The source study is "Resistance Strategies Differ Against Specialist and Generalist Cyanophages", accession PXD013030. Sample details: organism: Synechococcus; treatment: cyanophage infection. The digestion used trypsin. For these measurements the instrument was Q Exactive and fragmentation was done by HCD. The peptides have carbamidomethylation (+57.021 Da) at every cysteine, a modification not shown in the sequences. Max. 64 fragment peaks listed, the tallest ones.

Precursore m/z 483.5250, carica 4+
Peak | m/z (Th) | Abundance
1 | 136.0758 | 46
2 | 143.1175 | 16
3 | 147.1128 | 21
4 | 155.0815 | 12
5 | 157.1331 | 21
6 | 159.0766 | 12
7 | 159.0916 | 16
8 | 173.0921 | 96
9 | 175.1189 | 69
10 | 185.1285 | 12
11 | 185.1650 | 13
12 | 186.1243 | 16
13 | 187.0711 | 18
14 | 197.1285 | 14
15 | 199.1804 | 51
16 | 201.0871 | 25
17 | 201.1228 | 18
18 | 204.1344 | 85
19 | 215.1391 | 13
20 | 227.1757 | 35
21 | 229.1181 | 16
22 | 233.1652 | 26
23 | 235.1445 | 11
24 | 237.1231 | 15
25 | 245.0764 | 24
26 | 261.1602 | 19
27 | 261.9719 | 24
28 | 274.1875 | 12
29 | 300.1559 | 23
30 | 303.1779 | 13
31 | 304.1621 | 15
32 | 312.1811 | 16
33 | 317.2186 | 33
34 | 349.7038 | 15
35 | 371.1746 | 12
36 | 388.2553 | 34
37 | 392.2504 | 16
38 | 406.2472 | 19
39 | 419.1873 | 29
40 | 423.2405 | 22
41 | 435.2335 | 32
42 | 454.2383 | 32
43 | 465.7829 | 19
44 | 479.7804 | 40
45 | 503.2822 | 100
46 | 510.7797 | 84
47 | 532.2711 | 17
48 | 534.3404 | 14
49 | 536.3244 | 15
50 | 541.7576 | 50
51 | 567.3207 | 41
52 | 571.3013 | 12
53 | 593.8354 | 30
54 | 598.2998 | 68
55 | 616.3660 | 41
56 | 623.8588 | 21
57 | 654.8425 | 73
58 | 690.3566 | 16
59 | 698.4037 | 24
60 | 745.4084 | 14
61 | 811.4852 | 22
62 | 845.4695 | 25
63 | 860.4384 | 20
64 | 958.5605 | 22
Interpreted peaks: [(147.1128, "y(1)"), (204.1344, "y(2)"), (317.2186, "y(3)"), (388.2553, "y(4)"), (503.2822, "y(5)"), (616.3660, "y(6)"), (745.4084, "y(7)"), (860.4384, "y(8)"), (698.4037, "b(6)"), (349.7038, "b(6)++"), (811.4852, "b(7)"), (406.2472, "b(7)++"), (958.5605, "b(8)"), (479.7804, "b(8)++"), (536.3244, "b(9)++"), (593.8354, "b(10)++"), (186.1243, "y(2)-H2O"), (300.1559, "internal LDA"), (371.1746, "internal PCI")]
Call: KKAPCIIFIDELDAIGK
How sure: confident
Alternative assignments: n/a
Calculated monoisotopic mass: 1930.0598 Da; Bonds covered: 11 of 16; Residues whose order the peaks leave open: K1-I6